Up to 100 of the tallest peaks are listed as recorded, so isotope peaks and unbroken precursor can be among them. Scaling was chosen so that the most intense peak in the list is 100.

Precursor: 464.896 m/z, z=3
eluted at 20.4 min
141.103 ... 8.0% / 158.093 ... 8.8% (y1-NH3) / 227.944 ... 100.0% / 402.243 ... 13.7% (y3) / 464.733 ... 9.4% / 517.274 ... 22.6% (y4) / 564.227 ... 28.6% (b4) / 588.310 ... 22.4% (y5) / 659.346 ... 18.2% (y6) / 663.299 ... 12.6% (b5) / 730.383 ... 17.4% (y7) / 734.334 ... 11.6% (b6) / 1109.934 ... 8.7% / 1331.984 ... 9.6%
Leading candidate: RM[Oxidation]MEVAAADVQR - 50%; alternatively RMM[Oxidation]EVAAADVQR - 45%
From protein: Cytosolic non-specific dipeptidase (Cndp2, Q9D1A2) | Position in protein: 43-54 | Precursor neutral mass: 1391.666 Da

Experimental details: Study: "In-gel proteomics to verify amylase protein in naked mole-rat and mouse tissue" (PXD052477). Species in the dataset: Mus musculus and Heterocephalus glaber. Conditions of this sample: extract: in-gel tryptic digest. Cleavage enzyme: trypsin. Mass spectrometer: Orbitrap Exploris 480. Fragmentation method: HCD.